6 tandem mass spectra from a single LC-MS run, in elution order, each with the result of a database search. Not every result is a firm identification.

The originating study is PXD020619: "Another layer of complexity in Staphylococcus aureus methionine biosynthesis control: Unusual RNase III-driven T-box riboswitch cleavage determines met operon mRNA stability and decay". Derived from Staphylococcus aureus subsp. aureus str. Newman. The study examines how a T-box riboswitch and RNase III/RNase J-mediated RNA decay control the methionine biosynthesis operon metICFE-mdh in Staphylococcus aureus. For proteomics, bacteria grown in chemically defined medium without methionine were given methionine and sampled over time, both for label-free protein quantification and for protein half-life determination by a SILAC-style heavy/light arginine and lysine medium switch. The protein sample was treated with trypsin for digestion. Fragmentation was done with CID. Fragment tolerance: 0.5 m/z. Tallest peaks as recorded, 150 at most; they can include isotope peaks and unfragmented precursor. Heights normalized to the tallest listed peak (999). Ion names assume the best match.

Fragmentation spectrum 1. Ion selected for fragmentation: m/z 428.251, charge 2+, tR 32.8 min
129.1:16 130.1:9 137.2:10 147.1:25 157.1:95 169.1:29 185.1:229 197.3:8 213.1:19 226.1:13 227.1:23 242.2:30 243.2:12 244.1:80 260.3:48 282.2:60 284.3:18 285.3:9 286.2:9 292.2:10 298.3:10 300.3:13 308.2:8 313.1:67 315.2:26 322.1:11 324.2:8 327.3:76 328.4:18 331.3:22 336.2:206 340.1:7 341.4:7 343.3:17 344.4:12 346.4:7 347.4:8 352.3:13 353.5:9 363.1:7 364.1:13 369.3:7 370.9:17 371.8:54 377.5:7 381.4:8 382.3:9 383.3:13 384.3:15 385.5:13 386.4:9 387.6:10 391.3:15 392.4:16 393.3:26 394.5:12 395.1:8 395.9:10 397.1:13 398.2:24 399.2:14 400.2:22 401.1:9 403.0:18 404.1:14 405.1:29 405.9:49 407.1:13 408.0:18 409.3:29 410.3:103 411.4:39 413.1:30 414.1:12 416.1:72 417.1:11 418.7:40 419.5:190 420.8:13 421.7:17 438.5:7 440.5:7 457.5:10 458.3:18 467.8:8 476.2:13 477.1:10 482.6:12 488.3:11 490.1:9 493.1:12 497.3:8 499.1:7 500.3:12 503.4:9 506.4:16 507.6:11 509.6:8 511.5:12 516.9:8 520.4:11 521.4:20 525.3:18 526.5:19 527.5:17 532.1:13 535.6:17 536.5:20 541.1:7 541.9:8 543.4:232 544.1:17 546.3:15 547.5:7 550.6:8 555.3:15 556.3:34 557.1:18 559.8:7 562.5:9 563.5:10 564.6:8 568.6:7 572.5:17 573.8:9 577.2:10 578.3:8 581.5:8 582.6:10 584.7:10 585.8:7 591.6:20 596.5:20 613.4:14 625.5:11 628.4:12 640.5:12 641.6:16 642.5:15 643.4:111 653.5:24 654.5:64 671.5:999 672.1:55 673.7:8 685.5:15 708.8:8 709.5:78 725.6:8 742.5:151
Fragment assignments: 147.1 = y1, 260.3 = y2, 331.3 = y3, 543.4 = y5, 671.5 = y6, 336.2 = y6(2+), 742.5 = y7, 371.8 = y7(2+), 185.1 = b2, 313.1 = b3, 596.5 = b6, 709.5 = b7, 242.2 = y2-18, 653.5 = y6-18, 654.5 = y6-17, 157.1 = a2, 410.3 = b4-18 or y4-18, 419.5 = precursor-18(2+)
ID: LAQDPALK
Confidence in the match: moderate

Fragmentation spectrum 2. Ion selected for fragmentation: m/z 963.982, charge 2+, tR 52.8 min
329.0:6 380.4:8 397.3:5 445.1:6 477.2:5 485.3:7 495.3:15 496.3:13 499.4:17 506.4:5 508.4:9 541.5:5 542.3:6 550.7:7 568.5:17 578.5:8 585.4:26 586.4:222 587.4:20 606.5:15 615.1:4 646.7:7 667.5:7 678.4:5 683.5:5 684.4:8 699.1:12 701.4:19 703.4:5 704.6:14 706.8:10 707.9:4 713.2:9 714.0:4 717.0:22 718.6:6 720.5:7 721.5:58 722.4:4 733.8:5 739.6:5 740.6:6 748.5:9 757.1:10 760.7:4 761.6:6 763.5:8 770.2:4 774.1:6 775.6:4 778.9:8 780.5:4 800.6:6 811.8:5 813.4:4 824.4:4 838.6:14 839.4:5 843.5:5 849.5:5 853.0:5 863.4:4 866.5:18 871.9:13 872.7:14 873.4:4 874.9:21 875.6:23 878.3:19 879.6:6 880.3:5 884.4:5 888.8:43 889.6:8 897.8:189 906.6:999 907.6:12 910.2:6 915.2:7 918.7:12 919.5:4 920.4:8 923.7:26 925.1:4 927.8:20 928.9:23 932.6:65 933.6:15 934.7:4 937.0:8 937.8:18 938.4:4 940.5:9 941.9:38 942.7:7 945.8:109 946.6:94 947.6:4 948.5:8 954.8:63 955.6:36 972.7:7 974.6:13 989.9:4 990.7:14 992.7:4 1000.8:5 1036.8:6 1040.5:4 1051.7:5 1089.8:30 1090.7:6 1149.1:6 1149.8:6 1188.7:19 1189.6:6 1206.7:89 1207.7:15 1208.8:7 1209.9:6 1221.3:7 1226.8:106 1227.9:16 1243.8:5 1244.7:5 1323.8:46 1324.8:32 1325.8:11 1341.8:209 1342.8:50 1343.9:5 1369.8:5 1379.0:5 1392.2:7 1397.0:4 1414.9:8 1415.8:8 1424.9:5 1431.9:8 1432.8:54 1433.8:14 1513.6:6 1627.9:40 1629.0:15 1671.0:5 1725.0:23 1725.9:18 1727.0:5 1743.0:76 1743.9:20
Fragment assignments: none made
ID: no peptide assigned

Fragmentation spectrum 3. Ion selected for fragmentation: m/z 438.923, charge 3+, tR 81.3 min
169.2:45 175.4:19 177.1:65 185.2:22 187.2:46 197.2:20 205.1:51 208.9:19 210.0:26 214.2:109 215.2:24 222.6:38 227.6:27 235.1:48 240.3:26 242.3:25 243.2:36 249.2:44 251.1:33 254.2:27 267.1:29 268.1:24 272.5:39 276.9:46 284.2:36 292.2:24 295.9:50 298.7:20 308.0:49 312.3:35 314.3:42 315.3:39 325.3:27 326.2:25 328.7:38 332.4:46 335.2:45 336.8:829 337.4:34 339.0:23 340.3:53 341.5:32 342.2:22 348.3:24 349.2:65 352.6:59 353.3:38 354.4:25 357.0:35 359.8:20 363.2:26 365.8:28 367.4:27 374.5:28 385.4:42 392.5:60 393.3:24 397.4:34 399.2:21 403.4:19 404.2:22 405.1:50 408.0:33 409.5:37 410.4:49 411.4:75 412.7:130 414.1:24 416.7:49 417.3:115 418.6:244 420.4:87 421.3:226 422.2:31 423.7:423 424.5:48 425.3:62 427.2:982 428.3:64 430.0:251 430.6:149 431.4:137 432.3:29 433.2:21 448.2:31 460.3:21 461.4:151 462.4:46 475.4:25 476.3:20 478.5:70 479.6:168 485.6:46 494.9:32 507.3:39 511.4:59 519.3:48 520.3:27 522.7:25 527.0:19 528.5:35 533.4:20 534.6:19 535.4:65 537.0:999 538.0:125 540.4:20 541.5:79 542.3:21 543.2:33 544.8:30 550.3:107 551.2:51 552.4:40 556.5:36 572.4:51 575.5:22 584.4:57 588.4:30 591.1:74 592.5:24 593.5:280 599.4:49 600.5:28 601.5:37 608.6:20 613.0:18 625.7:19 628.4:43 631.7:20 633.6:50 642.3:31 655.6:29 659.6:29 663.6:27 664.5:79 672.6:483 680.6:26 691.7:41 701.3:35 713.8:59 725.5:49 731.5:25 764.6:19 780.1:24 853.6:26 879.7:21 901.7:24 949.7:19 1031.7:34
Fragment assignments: none made
ID: no confident match

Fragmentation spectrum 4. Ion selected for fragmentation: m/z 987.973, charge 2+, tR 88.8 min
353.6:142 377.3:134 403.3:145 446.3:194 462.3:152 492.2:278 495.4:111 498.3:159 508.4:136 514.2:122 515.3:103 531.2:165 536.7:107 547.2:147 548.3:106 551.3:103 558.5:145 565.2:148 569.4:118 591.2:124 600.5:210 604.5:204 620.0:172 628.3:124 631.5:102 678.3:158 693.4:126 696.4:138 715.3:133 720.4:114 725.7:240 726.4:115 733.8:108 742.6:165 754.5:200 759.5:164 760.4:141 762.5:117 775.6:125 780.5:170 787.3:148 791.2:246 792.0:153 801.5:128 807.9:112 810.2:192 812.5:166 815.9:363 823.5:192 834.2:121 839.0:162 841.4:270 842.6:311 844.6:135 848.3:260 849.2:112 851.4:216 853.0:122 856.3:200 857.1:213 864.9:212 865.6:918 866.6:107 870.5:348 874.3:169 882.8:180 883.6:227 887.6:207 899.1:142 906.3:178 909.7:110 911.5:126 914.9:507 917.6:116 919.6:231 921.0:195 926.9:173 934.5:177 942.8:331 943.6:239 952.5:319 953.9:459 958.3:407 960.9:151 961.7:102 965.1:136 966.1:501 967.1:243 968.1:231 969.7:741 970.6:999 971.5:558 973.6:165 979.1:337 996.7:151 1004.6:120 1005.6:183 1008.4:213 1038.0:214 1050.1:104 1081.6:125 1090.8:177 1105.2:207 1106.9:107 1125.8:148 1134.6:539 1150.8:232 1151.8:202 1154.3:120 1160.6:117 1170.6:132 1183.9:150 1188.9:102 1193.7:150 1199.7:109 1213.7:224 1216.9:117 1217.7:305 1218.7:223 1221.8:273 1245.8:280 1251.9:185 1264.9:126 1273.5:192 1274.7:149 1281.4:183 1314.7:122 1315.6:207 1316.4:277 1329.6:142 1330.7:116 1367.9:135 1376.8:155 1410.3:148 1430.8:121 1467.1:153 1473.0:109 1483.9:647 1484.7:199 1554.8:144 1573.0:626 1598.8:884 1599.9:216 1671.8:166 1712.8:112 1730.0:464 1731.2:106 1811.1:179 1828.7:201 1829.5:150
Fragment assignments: 377.3 = y3, 492.2 = y4, 754.5 = y6, 841.4 = y7, 1004.6 = y8, 1573.0 = y13, 1671.8 = y14, 403.3 = b3, 628.3 = b5, 870.5 = b7, 1134.6 = b9, 1221.8 = b10, 1483.9 = b12, 1598.8 = b13, 1730.0 = b14, 865.6 = b14(2+), 1712.8 = b14-17, 600.5 = a5, 742.6 = b6 or b12(2+), 914.9 = y15(2+) or b15(2+), 979.1 = precursor-18(2+), 1484.7 = b12 M+1, 1599.9 = b13 M+1, 1731.2 = b14 M+1
ID: FRVPQNQTYSFDDMVK
Confidence in the match: very strong
Molecular formula: C88H131N23O27S | Theoretical neutral mass: 1973.9305 Da | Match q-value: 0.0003

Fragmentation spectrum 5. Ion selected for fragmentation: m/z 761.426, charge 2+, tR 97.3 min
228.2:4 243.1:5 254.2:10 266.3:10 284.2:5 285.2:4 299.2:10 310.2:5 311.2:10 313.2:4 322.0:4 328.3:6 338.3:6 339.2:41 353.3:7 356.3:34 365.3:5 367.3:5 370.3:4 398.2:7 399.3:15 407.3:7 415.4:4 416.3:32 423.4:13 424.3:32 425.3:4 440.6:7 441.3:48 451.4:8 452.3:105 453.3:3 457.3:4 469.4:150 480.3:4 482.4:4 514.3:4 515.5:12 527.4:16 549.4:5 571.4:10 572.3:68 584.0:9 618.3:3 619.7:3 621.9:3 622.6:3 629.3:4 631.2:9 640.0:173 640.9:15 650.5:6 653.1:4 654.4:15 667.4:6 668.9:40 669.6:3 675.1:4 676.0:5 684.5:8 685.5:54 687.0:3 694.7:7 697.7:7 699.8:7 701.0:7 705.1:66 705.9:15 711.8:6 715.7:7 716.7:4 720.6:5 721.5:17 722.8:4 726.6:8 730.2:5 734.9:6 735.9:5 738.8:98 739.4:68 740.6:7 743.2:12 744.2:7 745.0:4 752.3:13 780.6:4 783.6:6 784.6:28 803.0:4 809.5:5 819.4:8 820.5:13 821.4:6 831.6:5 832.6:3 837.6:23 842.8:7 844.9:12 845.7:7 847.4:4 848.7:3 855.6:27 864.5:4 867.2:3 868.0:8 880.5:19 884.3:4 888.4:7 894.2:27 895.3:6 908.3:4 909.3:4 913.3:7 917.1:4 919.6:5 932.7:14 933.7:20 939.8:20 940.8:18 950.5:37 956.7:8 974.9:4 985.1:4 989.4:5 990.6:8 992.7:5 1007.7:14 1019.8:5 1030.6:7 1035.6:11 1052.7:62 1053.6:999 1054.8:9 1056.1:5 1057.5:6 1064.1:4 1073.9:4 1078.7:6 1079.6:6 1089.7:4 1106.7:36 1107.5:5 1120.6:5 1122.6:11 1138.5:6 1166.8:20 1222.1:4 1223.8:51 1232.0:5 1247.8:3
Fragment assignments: none made
ID: no peptide assigned

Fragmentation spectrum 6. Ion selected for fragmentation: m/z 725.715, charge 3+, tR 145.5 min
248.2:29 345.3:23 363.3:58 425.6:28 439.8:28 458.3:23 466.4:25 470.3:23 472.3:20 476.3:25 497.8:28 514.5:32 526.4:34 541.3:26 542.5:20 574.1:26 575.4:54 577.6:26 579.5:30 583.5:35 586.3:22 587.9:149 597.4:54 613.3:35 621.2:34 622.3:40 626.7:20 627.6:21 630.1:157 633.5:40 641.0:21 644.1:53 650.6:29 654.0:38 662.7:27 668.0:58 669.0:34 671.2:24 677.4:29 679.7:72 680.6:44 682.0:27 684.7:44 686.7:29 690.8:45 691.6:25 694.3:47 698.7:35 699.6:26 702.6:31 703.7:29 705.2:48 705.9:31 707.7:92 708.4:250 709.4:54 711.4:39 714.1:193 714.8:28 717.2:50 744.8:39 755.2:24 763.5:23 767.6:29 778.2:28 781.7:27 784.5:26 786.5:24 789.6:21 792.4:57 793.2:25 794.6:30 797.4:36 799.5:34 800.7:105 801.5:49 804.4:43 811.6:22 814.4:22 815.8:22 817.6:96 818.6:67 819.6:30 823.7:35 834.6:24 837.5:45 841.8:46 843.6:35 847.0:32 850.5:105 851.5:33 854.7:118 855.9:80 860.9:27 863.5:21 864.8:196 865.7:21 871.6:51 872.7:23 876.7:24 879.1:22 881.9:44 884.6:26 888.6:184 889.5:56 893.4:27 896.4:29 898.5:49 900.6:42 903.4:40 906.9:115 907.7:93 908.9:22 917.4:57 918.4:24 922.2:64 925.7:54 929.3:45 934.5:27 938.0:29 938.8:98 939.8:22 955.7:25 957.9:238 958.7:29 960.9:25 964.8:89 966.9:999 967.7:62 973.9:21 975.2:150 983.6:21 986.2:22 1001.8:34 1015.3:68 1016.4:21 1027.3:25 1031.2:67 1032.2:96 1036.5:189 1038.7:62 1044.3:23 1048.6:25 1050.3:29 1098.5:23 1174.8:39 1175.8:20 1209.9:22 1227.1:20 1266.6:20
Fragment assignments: 248.2 = y2, 363.3 = y3, 476.3 = y4, 575.4 = y5, 817.6 = y7, 888.6 = y8, 630.1 = y11(2+), 800.7 = y14(2+), 864.8 = y15(2+), 966.9 = y17(2+), 1174.8 = b10, 587.9 = b10(2+), 850.5 = b15(2+), 906.9 = b16(2+), 964.8 = b17(2+), 957.9 = y17-18(2+), 889.5 = y8 M+1, 1175.8 = b10 M+1
ID: NEGFQELVKEIANQVLDTK
Confidence in the match: very strong
Molecular formula: C95H155N25O33 | Theoretical neutral mass: 2174.1219 Da | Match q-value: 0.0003